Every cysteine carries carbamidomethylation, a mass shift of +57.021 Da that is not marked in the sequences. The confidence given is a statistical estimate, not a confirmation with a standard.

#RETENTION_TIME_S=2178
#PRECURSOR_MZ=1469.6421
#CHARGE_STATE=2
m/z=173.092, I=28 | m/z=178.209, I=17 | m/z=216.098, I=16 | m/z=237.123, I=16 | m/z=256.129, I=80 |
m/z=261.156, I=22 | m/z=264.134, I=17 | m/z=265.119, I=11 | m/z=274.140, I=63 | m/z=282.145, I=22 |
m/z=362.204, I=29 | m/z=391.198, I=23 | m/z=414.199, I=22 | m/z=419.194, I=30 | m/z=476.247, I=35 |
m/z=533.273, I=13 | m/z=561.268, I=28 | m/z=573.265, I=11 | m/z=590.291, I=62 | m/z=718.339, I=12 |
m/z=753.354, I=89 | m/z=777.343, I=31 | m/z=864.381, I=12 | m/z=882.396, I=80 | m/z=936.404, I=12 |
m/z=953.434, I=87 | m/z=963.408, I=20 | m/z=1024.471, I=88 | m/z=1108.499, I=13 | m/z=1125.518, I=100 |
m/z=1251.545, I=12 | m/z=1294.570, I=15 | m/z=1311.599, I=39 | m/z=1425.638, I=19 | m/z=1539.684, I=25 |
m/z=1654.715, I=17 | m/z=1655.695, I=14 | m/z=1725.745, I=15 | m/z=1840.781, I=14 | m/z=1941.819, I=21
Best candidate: TATYPTTNFTDADNNWTAAEYNNTNK (0.99)
Modified residues: none
Formula: C126H180N34O48
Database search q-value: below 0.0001
Source protein: Peptidase family M4, thermolysin (Fjoh_0886, A5FLJ5)
Organism: Flavobacterium johnsoniae
Labelled peaks: 261.156 is y2 | 362.204 is y3 | 476.247 is y4 | 590.291 is y5 | 753.354 is y6 | 882.396 is y7 | 953.434 is y8 | 1024.471 is y9 | 1125.518 is y10 | 1311.599 is y11 | 1425.638 is y12 | 1539.684 is y13 | 1654.715 is y14 | 1725.745 is y15 | 1840.781 is y16 | 1941.819 is y17 | 1251.545 is y22++ | 173.092 is b2 | 274.140 is b3 | 573.265 is y5-NH3 | 864.381 is y7-H2O | 936.404 is y8-NH3 | 1108.499 is y10-NH3 | 1294.570 is y11-NH3 | 256.129 is b3-H2O | 419.194 is b4-H2O | 718.339 is b7-H2O | 216.098 is int(TN) | 237.123 is int(TY-CO) | 265.119 is int(TY) | 414.199 is int(PTTN) | 561.268 is int(PTTNF)

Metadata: Species: Flavobacterium johnsoniae UW101. Cells fractionated into membrane, soluble and culture fluid; SDS-PAGE, 12 gel bands excised, in-gel trypsin digestion; label-free LC-MS/MS on Orbitrap Fusion Lumos. Sample conditions: strain: UW101; extract: SDS-PAGE gel bands, trypsin digest. Peptides were produced with trypsin as the protease. MS/MS acquired on Orbitrap Fusion Lumos.